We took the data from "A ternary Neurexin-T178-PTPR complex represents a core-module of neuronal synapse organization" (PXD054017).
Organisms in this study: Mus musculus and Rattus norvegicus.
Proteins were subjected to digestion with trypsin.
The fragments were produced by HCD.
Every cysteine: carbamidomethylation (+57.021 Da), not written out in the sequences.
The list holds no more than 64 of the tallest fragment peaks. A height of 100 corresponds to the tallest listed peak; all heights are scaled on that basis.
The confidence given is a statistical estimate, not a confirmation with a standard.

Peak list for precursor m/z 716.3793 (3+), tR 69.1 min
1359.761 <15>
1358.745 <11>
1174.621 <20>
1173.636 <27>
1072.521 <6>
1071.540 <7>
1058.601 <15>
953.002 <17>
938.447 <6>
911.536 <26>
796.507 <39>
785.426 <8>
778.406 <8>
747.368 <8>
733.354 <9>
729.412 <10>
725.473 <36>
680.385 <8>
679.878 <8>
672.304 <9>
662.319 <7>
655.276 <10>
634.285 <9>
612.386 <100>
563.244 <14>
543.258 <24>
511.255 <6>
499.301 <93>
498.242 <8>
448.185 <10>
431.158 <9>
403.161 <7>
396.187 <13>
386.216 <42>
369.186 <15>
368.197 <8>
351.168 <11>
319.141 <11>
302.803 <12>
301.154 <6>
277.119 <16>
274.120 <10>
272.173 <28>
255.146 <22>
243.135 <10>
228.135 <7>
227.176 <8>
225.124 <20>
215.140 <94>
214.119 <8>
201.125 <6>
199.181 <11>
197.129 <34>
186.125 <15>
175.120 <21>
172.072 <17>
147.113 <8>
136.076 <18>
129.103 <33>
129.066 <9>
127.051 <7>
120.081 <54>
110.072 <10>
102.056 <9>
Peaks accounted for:
y1 +R 175.120
y2 +P 272.173
y3 +N 386.216
y4 +I 499.301
y5 +L 612.386
y6 +L 725.473
y7 +A 796.507
y8 +D 911.536
y9 +F 1058.601
y10 +D 1173.636
y12 +GK 1358.745
y12^2 679.878
y13^2 +V 729.412
y17^2 953.002
b2 +EI 243.135
y2-17 255.146
y3-17 369.186
y14-17^2 785.426
b2-18 225.124
b4-18 396.187
b5-18 543.258
b6-18 672.304
a1 102.056
a2 215.140
int. GN 172.072
int. GK 186.125
int. LL-28 199.181
int. LL 227.176
int. IN 228.135
int. FE 277.119
int. GKD 301.154
int. GNF 319.141
int. GNFE 448.185
imm. F 120.081
y12^2 iso1 680.385
Top hit: EIGNFEVGKDFDALLINPR
Probability correct: 99%
PTMs: none
Formula: C97H151N25O30
Monoisotopic mass: 2146.1059 Da
Error: +4.7 ppm
Intensity explained: 73%
Cleavages seen: 13 of 18
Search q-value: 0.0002
Protein match: Guanine deaminase (Gda, Q9WTT6)
Organism: Rattus norvegicus
Measured neutral mass: 2146.116 Da
Residues the ladder does not order: E1-I2, G3-E6, G8-K9